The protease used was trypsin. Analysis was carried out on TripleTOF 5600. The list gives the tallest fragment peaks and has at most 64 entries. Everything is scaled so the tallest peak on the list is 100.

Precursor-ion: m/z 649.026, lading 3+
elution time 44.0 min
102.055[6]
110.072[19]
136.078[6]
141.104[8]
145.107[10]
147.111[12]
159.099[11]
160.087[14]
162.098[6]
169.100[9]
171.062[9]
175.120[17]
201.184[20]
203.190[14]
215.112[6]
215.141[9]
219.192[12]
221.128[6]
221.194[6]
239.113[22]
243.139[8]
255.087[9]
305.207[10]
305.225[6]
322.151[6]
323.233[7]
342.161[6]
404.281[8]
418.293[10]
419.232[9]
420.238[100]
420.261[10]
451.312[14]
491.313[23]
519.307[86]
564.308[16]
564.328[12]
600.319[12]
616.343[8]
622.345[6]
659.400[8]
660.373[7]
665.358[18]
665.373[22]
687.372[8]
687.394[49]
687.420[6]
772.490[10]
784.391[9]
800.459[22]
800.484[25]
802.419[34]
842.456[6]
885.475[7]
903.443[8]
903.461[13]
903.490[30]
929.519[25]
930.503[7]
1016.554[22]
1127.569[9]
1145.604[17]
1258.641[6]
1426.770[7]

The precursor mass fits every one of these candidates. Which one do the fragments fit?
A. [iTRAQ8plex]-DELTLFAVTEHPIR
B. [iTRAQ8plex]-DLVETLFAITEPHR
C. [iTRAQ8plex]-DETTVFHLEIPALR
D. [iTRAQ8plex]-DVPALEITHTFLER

Selected: D, [iTRAQ8plex]-DVPALEITHTFLER.

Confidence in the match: firm, 99%
Labelled peaks:
  102.055 imm E
  110.072 imm H
  175.120 y1
  215.141 internal IT
  239.113 internal TH
  420.238 b1
  491.313 a2
  519.307 b2
  564.308 y4
  659.400 a4
  665.358 y5
  687.394 b4
  772.490 a5
  800.484 b5
  802.419 y6
  885.475 y7-18
  903.461 y7
  929.519 b6
  1016.554 y8
  1127.569 y9-18
  1145.604 y9
  1426.770 y12